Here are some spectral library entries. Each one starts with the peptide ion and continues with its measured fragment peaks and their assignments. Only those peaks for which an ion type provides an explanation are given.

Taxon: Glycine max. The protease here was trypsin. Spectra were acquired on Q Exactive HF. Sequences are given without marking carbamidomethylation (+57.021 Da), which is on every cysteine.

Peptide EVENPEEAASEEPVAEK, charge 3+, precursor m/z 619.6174
129.1023	45	y1-H2O
147.1126	34	y1
201.1231	83	a2
211.1075	32	b2-H2O
229.1180	35	b2
268.1653	22	int. PVA
347.1917	54	y3
356.1457	61	int. PEE
397.2108	21	int. EPVA
427.1819	35	int. PEEA
472.2048	26	b4
543.3125	100	y5
654.3462	21	y6-H2O
672.3508	37	y6
801.3953	29	y7
827.3422	24	b7
888.4239	48	y8
959.4698	26	y9
Reliability: 0.99

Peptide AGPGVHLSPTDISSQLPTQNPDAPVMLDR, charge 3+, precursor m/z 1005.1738
216.0978	14	int. SQ
290.1455	7	y2
303.1288	7	int. SSQ
309.1531	10	int. PTQ-H2O
327.1658	15	int. PTQ
403.2299	8	y3
441.2068	24	int. PTQN
516.7585	12	b11^2+
519.2676	7	b6
534.2722	10	y4
573.3038	7	b12^2+
616.8200	6	b13^2+
617.3168	6	b13^2+ isotope
632.3495	19	b7
719.3807	25	b8
727.3566	11	y13^2+
730.3904	37	y6
780.9068	7	b16^2+
801.4276	59	y7
916.4616	12	y8
1013.5067	86	y9
1032.5078	39	b11
1127.5487	30	y10
1145.5889	19	b12
1214.6199	6	b13-H2O
1232.6260	7	b13
1238.5712	10	y11-NH3
1301.6466	8	b14-H2O
1356.6566	7	y12
1435.6920	9	y13-H2O
1436.6871	11	y13-NH3
1447.7106	19	b15
1453.7085	100	y13
1560.7939	38	b16
1566.7788	8	y14
Reliability: 0.99